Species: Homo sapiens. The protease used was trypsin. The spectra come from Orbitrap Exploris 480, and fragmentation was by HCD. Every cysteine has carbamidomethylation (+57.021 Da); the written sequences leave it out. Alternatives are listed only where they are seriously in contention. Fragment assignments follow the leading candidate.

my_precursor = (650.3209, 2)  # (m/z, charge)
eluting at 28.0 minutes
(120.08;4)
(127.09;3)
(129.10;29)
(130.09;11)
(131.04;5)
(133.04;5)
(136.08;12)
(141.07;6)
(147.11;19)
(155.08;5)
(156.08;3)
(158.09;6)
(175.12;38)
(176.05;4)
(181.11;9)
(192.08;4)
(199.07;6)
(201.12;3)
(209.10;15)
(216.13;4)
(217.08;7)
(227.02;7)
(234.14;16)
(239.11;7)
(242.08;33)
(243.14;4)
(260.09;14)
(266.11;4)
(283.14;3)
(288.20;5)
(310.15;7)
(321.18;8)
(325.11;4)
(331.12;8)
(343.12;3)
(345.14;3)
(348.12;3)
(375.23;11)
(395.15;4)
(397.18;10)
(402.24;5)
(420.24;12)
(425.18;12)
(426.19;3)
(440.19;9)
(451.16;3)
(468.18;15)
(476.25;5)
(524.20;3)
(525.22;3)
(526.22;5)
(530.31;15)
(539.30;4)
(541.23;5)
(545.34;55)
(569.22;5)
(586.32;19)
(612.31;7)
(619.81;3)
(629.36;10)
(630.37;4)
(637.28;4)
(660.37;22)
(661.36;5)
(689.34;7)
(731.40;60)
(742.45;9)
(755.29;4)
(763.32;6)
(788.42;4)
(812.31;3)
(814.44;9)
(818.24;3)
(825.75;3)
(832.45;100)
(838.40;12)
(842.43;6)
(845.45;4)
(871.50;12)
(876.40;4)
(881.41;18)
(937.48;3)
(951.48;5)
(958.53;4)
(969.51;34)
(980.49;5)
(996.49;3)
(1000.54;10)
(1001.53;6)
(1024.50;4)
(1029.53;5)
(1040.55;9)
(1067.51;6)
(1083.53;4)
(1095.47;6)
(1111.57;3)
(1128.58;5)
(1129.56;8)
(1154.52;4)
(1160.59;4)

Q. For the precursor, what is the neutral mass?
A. Using (m/z − 1.00728) × 2, the mass is 1298.627 Da.

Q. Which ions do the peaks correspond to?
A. 175.12 y1+, 288.20 y2+, 375.23 y3+, 545.34 y5+, 660.37 y6+, 731.40 y7+, 832.45 y8+, 969.51 y9+, 1040.55 y10+, 131.04 b1+, 260.09 b2+, 331.12 b3+, 468.18 b4+, 755.29 b7+, 158.09 y1-NH3+, 814.44 y8-H2O+, 476.25 y9-H2O++, 242.08 b2-H2O+, 440.19 a4+, 181.11 int AH-CO, 201.12 int IS, 209.10 int AH, 239.11 int HT, 310.15 int AHT, 425.18 int HTAD

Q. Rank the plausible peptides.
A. (+43.01)-SEAHTADGISIR [strong]

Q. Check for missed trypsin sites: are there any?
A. No.

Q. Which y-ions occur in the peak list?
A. y1, y2, y3, y5, y6, y7, y8, y9 and y10.

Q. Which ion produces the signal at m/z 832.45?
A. m/z 832.45, ion y8+, the last 8 residues (TADGISIR), charge 1+.

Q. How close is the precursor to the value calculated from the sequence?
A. The deviation from the calculated m/z of 650.3180 is +4.4 ppm.